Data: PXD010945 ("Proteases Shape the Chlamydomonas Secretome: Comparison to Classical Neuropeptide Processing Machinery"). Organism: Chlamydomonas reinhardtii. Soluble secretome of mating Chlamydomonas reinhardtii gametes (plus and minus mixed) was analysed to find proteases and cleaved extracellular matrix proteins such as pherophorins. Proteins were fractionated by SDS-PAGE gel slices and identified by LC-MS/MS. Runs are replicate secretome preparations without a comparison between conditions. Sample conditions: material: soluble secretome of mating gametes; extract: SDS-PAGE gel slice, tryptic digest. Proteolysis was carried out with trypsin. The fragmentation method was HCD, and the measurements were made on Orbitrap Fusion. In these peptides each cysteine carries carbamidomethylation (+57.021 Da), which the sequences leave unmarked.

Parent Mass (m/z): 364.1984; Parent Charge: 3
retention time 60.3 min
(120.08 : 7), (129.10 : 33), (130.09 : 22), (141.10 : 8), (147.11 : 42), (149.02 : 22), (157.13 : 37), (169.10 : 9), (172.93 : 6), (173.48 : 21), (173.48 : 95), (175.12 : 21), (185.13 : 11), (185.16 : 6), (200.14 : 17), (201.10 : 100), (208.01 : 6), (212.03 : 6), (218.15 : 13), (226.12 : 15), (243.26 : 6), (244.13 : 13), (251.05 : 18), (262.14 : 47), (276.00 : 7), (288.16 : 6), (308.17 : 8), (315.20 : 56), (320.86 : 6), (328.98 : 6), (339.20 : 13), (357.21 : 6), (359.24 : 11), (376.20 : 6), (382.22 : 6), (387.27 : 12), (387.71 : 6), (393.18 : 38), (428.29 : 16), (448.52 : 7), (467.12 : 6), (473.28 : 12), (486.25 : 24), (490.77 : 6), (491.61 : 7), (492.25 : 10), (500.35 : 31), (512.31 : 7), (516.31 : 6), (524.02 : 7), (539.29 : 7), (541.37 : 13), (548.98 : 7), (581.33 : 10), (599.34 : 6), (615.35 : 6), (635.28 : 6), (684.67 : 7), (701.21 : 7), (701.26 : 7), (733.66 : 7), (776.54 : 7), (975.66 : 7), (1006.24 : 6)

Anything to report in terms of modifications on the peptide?
No modifications to list.

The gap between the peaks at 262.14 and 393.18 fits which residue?
Gap: 131.04 | Match: methionine (M) | Residue mass: 131.04

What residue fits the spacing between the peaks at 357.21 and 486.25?
The residue mass of glutamate (E) is 129.04, which matches the gap of 129.04.

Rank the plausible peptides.
DKLELVMDK (prob. 0.99)

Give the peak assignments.
147.11 (y1); 262.14 (y2); 393.18 (y3); 492.25 (y4); 244.13 (b2); 357.21 (b3); 486.25 (b4); 599.34 (b5); 129.10 (y1-18); 130.09 (y1-17); 226.12 (b2-18); 339.20 (b3-18); 581.33 (b5-18)

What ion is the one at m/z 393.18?
The ion observed at m/z 393.18 is y3. It represents the last 3 residues (MDK), charge 1+.

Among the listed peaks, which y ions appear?
y1, y2, y3 and y4.

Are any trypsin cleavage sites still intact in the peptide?
Uncut after K2; total 1.